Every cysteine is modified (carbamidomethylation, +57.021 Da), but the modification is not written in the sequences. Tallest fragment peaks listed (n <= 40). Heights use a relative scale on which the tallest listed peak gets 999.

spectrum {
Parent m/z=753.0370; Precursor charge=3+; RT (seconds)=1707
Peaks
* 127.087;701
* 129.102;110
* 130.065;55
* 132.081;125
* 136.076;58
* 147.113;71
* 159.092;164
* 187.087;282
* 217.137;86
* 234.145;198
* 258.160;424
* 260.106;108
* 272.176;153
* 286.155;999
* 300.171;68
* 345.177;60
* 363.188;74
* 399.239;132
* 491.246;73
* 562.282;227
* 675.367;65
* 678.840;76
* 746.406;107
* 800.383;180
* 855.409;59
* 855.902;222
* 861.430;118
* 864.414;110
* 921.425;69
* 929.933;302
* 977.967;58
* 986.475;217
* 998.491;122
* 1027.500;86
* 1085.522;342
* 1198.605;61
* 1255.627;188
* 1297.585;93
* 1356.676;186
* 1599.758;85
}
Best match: VWIMQNETGISHDAIAQESK
Certainty: 0.99
Lower-ranked matches: nothing close
Mods: none
Elemental formula: C97H153N27O33S
Calculated mass: 2256.0845 Da
Explained intensity: 78%
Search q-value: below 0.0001
Taxon: Homo sapiens
Precursor neutral mass: 2256.089 Da
Fragment matches: [(129.102, "y1-H2O"), (147.113, "y1"), (159.092, "imm W"), (234.145, "y2"), (258.160, "a2"), (260.106, "internal-MQ"), (272.176, "internal-WI-CO"), (286.155, "b2"), (300.171, "internal-WI"), (345.177, "y3-H2O"), (363.188, "y3"), (399.239, "b3"), (491.246, "y4"), (562.282, "y5"), (675.367, "y6"), (678.840, "y13(2+)"), (746.406, "y7"), (800.383, "y15(2+)"), (855.409, "y16-H2O(2+)"), (855.902, "y16-NH3(2+)"), (861.430, "y8"), (864.414, "y16(2+)"), (921.425, "y17-NH3(2+)"), (929.933, "y17(2+)"), (977.967, "y18-NH3(2+)"), (986.475, "y18(2+)"), (998.491, "y9"), (1085.522, "y10"), (1198.605, "y11"), (1255.627, "y12"), (1356.676, "y13"), (1599.758, "y15")]

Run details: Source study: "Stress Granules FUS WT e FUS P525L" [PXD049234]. The sample is from Homo sapiens. The sample: material: stress granule immunoprecipitate; genotype: FUS wild type; treatment: anti-GFP pull-down (GFP-G3BP1); stress: sodium arsenite 0.5 mM. The digest was prepared with trypsin. For these measurements the instrument was Orbitrap Exploris 480 and fragmentation was done by HCD.